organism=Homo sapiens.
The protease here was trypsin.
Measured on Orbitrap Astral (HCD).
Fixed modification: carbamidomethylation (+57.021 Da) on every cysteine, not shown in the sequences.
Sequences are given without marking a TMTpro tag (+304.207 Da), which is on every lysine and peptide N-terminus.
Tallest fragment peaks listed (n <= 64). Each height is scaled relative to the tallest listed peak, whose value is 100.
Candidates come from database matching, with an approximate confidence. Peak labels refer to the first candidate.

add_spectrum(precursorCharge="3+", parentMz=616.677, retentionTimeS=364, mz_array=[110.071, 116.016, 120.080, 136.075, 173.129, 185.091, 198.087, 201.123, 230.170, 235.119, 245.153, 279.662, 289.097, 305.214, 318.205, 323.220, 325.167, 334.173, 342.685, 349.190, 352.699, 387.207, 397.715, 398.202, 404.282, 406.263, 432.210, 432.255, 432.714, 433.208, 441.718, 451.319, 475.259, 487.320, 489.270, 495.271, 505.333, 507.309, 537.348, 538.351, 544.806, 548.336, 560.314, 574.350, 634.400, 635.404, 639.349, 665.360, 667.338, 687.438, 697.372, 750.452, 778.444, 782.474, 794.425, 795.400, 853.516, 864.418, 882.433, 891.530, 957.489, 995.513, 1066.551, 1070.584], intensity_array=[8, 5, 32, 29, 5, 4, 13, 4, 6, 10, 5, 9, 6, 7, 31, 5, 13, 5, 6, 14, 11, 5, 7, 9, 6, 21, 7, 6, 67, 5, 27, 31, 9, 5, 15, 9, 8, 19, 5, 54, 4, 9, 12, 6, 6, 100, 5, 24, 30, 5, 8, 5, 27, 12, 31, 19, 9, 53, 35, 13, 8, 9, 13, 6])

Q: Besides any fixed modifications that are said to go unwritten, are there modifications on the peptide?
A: The answer is no.

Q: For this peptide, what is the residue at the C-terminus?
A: R = arginine.

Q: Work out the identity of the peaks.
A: 794.425 [y7], 136.075 [Y immonium], 778.444 [b4], 665.360 [b3], 349.190 [y6++], 891.530 [b5], 560.314 [y5], 110.071 [H immonium], 697.372 [y6], 957.489 [y8], 505.333 [b2], 305.214 [whole tag], 397.715 [y7++], 404.282 [b1], 432.255 [y4], 750.452 [a4], 487.320 [b2-H2O], 387.207 [int. CLL]

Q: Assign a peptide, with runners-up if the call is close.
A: VTCLLYPHQVSAR (high, 99%)

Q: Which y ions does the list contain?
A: y4, y5, y6, y7 and y8.

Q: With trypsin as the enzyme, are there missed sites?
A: None.